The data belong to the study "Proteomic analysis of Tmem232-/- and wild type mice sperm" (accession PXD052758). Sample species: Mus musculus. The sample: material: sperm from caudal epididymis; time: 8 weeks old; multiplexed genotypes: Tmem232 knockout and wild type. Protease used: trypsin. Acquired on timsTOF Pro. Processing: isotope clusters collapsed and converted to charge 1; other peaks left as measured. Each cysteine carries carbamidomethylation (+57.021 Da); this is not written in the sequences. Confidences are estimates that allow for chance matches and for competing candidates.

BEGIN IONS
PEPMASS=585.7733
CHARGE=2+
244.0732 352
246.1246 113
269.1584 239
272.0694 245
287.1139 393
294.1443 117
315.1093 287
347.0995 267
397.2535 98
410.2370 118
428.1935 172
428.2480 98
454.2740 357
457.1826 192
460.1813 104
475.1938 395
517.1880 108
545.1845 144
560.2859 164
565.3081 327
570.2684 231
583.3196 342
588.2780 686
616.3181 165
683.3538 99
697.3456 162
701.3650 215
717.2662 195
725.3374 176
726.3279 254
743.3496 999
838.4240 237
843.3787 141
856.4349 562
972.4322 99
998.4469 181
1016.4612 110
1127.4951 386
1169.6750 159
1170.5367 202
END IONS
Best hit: AT[-18.0106]CLCEGKIH
Chance of being right: 0.85
Other contenders: another sequence or form 0.15
Chemical formula: C48H79N15O15S2; Intensity explained: 65%; Cleavages seen: 7 of 9; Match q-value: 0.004; Protein match: Cysteine-rich secretory protein 1 (Crisp1, Q03401); Position in protein: 235-244; Observed mass: 1169.532 Da
Explained peaks: {"244.0732": "int T[-18.0106]C", "269.1584": "y2", "287.1139": "a3", "315.1093": "b3", "347.0995": "int CEG", "397.2535": "y3", "428.1935": "b4", "428.2480": "int EGKI", "454.2740": "y4", "460.1813": "int LCEG", "475.1938": "int CEGK", "517.1880": "int T[-18.0106]CLC", "565.3081": "y5-H2O", "583.3196": "y5", "717.2662": "b6", "725.3374": "y6-H2O", "726.3279": "y6-NH3", "743.3496": "y6", "838.4240": "y7-H2O", "856.4349": "y7", "998.4469": "b9-NH3", "1016.4612": "y8", "1170.5367": "p"}